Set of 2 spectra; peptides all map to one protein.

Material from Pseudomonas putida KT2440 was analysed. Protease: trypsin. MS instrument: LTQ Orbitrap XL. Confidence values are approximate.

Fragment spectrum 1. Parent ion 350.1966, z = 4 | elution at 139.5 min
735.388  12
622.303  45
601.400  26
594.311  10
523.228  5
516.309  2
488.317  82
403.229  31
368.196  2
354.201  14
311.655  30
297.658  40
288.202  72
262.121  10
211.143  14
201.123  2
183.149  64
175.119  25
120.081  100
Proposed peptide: RDHGGVIFLDIR
Certainty: confident
Fragment assignments:
mz,ion
120.081,imm. F
288.202,y2
622.303,b6
403.229,y3
311.655,b6(2+)
175.119,y1
735.388,b7
262.121,b5(2+)
594.311,a6
516.309,y4
368.196,b7(2+)

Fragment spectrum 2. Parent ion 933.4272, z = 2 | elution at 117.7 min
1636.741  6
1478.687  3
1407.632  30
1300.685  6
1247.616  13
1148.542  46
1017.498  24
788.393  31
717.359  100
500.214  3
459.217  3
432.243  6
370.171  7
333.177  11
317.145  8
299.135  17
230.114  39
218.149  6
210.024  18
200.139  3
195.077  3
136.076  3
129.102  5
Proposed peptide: TQSAAC[Carbamidomethyl]VMTQAPGMVDAK
Certainty: confident
Fragment assignments:
mz,ion
717.359,y7
1148.542,y11
230.114,b2
788.393,y8
1407.632,y13
1017.498,y10
299.135,b3-H2O
1247.616,y12
333.177,y3
317.145,b3
370.171,b4-H2O
432.243,y4
218.149,y2
1636.741,y16
129.102,y1-H2O
1478.687,y14
200.139,y2-H2O
459.217,b5
500.214,internal PGMVD

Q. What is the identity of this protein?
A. Aspartate--tRNA(Asp/Asn) ligase (aspS, Q88NJ4).

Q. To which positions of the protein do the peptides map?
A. RDHGGVIFLDIR (29-40), TQSAACVMTQAPGMVDAK (558-575).

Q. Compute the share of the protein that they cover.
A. Residues covered: 30; residues in the protein: 591; coverage: 5%.